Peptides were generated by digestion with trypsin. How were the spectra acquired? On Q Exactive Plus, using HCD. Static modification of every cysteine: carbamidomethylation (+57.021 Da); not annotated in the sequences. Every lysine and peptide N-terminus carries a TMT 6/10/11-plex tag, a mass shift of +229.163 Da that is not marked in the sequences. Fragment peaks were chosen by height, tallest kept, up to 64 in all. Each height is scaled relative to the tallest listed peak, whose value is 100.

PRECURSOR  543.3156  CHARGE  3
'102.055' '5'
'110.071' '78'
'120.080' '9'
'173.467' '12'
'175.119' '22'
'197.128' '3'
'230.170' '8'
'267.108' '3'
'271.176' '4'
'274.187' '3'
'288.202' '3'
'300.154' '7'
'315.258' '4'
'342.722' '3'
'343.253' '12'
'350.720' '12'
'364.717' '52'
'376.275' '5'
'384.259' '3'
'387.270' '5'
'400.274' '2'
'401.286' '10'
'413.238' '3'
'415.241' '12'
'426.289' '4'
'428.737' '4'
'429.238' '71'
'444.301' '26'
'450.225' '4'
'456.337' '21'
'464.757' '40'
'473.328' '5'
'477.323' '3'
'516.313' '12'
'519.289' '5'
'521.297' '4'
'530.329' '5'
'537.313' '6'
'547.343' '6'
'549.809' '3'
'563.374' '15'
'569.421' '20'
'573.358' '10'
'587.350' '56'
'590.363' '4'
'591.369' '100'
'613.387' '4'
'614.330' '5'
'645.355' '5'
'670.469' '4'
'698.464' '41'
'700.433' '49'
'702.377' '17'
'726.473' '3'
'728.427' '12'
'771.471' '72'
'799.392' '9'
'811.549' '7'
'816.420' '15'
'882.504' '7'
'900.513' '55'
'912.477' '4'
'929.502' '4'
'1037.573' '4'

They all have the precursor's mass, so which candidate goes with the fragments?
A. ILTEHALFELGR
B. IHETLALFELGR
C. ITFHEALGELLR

C, which is ITFHEALGELLR.

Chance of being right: 0.99
Peak identities:
E immonium 102.055
H immonium 110.071
F immonium 120.080
y1 175.119
whole tag 230.170
HE internal 267.108
y2-NH3 271.176
y2 288.202
LGE internal 300.154
a1 315.258
b1 343.253
y6++ 350.720
b4++ 364.717
y3-NH3 384.259
y3 401.286
LGEL internal 413.238
b2-H2O 426.289
b5++ 429.238
b2 444.301
b6++ 464.757
y9++ 519.289
b7++ 521.297
y4 530.329
precursor-H2O+++ 537.313
b8++ 549.809
a3 563.374
b3-H2O 573.358
y5 587.350
b3 591.369
b9++ 614.330
y6 700.433
b4 728.427
y7 771.471
y8-H2O 882.504
y8 900.513
y9 1037.573